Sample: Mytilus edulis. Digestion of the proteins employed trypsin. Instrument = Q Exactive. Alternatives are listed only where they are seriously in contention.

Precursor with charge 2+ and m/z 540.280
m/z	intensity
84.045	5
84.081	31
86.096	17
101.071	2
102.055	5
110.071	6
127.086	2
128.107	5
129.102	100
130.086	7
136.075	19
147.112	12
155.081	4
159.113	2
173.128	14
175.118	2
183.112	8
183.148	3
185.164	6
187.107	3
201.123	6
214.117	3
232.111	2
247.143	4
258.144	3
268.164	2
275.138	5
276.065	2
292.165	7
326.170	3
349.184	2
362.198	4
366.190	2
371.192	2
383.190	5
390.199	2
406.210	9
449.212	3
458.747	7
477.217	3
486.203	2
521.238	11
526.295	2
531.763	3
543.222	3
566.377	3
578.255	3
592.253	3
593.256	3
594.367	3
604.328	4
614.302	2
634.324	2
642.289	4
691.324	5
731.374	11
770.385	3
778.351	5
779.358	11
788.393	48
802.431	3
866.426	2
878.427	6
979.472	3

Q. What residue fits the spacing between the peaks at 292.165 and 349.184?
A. Difference 57.019, in line with glycine (G) (residue mass 57.021).

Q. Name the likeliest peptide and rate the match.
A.
* YKGPIDC[+57.0215]VK: almost certain

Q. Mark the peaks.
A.
  147.112 y1
  406.210 y3
  521.238 y4
  634.324 y5
  731.374 y6
  366.190 y6++
  788.393 y7
  458.747 y8++
  292.165 b2
  349.184 b3
  129.102 y1-H2O
  130.086 y1-NH3
  770.385 y7-H2O
  275.138 b2-NH3
  531.763 prec-NH3++
  268.164 int. GPI
  326.170 int. PID
  383.190 int. GPID
  486.203 int. PIDC[+57.0215]
  84.081 Imm-K-NH3
  86.096 Imm-L/I
  136.075 Imm-Y